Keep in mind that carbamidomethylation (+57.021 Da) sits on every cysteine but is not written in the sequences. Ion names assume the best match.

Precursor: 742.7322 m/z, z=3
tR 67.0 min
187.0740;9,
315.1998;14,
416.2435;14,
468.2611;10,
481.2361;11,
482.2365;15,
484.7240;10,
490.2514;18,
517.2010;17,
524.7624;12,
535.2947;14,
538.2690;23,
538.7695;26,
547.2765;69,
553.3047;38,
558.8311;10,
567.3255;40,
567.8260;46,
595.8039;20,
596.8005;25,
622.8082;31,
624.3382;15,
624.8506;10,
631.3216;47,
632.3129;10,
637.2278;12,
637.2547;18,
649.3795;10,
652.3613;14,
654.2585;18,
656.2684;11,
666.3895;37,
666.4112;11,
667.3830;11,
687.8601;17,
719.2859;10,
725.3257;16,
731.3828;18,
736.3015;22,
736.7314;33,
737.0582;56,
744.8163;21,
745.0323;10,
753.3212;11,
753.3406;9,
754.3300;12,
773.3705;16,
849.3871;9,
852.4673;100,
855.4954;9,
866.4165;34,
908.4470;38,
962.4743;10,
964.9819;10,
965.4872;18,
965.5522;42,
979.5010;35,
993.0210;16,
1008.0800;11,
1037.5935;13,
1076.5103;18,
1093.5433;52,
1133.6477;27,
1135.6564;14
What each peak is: 315.20: y3 +PAK; 416.24: y4 +T; 553.30: y5 +H; 666.39: y6 +I; 852.47: y7 +W; 965.55: y8 +I; 1133.65: y10 +PA; 567.33: y10^2+; 624.34: y11^2+ +N; 855.50: y15^2+; 993.02: y17^2+ +CD; 517.20: b4; 654.26: b5 +H; 753.34: b6 +V; 866.42: b7 +L; 979.50: b8 +L; 490.25: b8^2+; 1093.54: b9 +N; 547.28: b9^2+; 595.80: b10^2+ +P; 631.32: b11^2+ +A; 687.86: b12^2+ +I; 535.29: y5-18; 649.38: y6-17; 637.23: b5-17; 736.30: b6-17; 849.39: b7-17; 962.47: b8-17; 1076.51: b9-17; 538.27: b9-18^2+; 538.77: b9-17^2+; 622.81: b11-17^2+; 736.73: prec-18^3+; 737.06: prec-17^3+; 468.26: int. PAIW; 567.83: y10^2+ iso1
ID: QLCDHVLLNPAIWIHTPAK [near certain]
Calculated monoisotopic mass: 2225.1779 Da
Bonds covered: 14 of 18
Protein match: Lipopolysaccharide-responsive and beige-like anchor protein (LRBA, P50851)
Organism: Homo sapiens
Neutral mass: 2225.175 Da

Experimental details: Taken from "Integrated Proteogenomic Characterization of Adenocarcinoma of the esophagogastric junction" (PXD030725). This one is from Homo sapiens. Conditions of this sample: material: esophagogastric junction tissue. The peptides result from digestion with trypsin. Acquired on autoflex.